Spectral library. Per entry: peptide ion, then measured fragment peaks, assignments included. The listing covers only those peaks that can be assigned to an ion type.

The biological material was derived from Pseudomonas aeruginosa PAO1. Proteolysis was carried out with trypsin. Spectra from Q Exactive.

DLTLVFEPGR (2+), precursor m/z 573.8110
  moz 605.302, h 999, ion y5
  moz 704.370, h 786, ion y6
  moz 201.123, h 779, ion a2
  moz 329.192, h 778, ion y3
  moz 312.156, h 584, ion b3-H2O
  moz 229.119, h 371, ion b2
  moz 330.163, h 336, ion b3
  moz 817.453, h 307, ion y7
  moz 187.143, h 277, ion internal-LT-CO
  moz 918.504, h 227, ion y8
  moz 425.242, h 220, ion b4-H2O
  moz 215.138, h 216, ion internal-LT
  moz 175.119, h 190, ion y1
  moz 458.236, h 173, ion y4
  moz 197.127, h 48, ion internal-LT-H2O
  moz 158.092, h 41, ion y1-NH3
  moz 440.222, h 41, ion y4-H2O
Confidence: very high, 99%

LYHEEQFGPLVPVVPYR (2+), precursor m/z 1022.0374
  moz 730.419, h 999, ion y6
  moz 435.234, h 611, ion y3
  moz 1096.645, h 583, ion y10
  moz 1243.716, h 515, ion y11
  moz 414.213, h 375, ion b3
  moz 267.108, h 311, ion internal-HE
  moz 1313.640, h 293, ion b11
  moz 543.257, h 161, ion b4
  moz 1004.434, h 160, ion b8
  moz 1629.849, h 147, ion y14
  moz 1500.799, h 142, ion y13
  moz 947.429, h 137, ion b7
  moz 1371.780, h 135, ion y12
  moz 301.128, h 130, ion internal-YH
  moz 800.356, h 128, ion b6
  moz 672.293, h 110, ion b5
  moz 396.200, h 107, ion b3-H2O
  moz 524.205, h 100, ion internal-HEEQ
  moz 175.118, h 79, ion y1
  moz 249.098, h 76, ion internal-HE-H2O
Confidence: very high, 99%

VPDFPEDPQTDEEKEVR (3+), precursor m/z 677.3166
  moz 213.087, h 999, ion internal-PD
  moz 615.799, h 980, ion y10(2+)
  moz 786.360, h 815, ion y13(2+)
  moz 342.130, h 782, ion internal-PED
  moz 360.154, h 701, ion internal-PDF
  moz 1230.596, h 602, ion y10
  moz 175.119, h 372, ion y1
  moz 274.187, h 280, ion y2
  moz 312.154, h 273, ion b3
  moz 1005.479, h 259, ion y8
  moz 673.318, h 232, ion y11(2+)
  moz 904.425, h 229, ion y7
  moz 789.423, h 224, ion y6
  moz 403.230, h 187, ion y3
Confidence: very high, 99%

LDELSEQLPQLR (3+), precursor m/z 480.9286
  moz 513.314, h 999, ion y4
  moz 175.119, h 238, ion y1
  moz 358.159, h 170, ion b3
  moz 257.161, h 149, ion y4(2+)
  moz 345.139, h 130, ion internal-SEQ
  moz 229.117, h 120, ion b2
  moz 626.399, h 115, ion y5
  moz 226.118, h 93, ion internal-PQ
  moz 201.123, h 92, ion a2
  moz 245.075, h 91, ion internal-DE
  moz 416.261, h 55, ion y3
  moz 288.203, h 47, ion y2
  moz 217.082, h 47, ion internal-SE
  moz 496.288, h 46, ion y4-NH3
  moz 199.071, h 28, ion internal-SE-H2O
  moz 271.177, h 25, ion y2-NH3
Confidence: very high, 99%